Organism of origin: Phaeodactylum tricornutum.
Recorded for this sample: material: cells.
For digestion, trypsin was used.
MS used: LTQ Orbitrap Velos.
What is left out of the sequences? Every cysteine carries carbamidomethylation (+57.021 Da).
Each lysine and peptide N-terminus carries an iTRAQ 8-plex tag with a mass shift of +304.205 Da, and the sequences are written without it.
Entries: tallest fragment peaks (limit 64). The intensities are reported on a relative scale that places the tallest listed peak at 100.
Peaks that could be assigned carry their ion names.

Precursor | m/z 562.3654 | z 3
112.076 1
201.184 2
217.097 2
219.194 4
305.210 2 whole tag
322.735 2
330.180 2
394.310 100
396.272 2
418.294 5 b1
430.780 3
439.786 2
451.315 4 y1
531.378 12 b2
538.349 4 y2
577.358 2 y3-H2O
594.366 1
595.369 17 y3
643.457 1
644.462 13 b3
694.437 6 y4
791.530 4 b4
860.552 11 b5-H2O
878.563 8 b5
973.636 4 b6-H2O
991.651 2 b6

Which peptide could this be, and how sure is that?
1) LLLFSLVGSK (99%)

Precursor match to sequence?
The m/z should be 562.3656 in theory, so the error is -0.3 ppm.

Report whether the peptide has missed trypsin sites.
No missed sites.

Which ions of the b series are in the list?
b1, b2, b3, b4, b5 and b6.

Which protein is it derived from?
Uncharacterized protein (PTTT1_LOCUS44295, A0A8J9X781), residues 1252 to 1261.